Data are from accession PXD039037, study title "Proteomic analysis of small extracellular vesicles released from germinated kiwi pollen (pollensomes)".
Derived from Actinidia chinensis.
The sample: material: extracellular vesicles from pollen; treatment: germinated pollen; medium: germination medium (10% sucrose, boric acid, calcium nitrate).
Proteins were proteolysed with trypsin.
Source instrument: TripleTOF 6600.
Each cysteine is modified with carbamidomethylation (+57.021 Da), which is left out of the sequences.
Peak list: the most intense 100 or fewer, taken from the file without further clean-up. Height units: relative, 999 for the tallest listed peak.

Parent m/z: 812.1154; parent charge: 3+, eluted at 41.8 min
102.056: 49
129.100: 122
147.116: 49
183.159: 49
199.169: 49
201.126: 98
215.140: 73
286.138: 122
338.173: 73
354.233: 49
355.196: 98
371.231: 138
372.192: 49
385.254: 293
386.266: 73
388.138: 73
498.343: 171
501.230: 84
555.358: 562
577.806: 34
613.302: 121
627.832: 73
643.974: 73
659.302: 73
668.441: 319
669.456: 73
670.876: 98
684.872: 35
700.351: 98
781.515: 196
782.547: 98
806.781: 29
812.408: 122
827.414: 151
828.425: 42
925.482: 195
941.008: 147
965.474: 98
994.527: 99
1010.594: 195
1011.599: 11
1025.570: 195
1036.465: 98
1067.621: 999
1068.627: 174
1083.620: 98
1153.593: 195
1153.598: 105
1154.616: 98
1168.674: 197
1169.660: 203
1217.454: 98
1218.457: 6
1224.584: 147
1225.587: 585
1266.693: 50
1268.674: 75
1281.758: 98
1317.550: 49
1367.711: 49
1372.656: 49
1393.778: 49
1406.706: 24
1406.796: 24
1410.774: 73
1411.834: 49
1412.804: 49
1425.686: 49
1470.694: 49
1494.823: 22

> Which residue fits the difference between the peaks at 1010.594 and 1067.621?
Measured gap 57.027 versus residue mass 57.021: a match to glycine (G).

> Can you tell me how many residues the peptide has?
It has 22 residues.

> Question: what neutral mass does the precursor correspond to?
From (m/z − 1.00728) × 3 we get 2433.324 Da.

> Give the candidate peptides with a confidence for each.
VPEKPTCLVELTGNDLLGLPLR
Estimated probability: 99%

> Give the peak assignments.
102.056: imm(E)
215.140: internal LT
355.196: internal PEK
385.254: y3
498.343: y4
555.358: y5
668.441: y6
781.515: y7
827.414: b15++
925.482: b8
1010.594: y9
1011.599: y9 13C
1067.621: y10
1068.627: y10 13C
1153.593: b10
1168.674: y11
1266.693: b11
1281.758: y12
1367.711: b12
1393.778: y13-NH3
1410.774: y13

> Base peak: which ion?
The peak at m/z 1067.621 belongs to y10, i.e. the last 10 residues (GNDLLGLPLR), charge 1+.

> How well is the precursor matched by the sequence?
The calculated m/z is 812.1173, so the error is -2.4 ppm.